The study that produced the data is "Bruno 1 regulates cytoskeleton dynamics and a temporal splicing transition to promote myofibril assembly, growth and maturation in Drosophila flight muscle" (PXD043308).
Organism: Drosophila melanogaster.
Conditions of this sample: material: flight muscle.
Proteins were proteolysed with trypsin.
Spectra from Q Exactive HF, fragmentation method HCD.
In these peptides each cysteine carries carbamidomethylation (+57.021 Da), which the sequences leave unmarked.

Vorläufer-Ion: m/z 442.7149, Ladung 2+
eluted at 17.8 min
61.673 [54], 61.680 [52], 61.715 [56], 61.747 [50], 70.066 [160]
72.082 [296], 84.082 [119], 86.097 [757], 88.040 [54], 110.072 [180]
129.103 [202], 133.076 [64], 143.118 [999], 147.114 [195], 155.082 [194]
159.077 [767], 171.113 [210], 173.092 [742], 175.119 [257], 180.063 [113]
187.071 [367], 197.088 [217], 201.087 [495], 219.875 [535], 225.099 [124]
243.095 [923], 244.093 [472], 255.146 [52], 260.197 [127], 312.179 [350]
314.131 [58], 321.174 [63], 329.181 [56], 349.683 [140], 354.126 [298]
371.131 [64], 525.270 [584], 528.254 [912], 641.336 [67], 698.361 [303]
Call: DAGISEHR 98%
PTMs: none | Calculated monoisotopic mass: 883.4148 Da | Share of listed intensity explained: 40% | Bonds covered: 5 of 7 | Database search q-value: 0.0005 | Order not fixed by the main ion series: D1-A2, S5-E6
Assigned peaks:
86.10: imm(L/I)
88.04: a1
110.07: imm(H)
159.08: a2
175.12: y1
187.07: b2
244.09: b3
312.18: y2
321.17: y5(2+)
329.18: internal-AGIS
349.68: y6(2+)
528.25: y4
641.34: y5
698.36: y6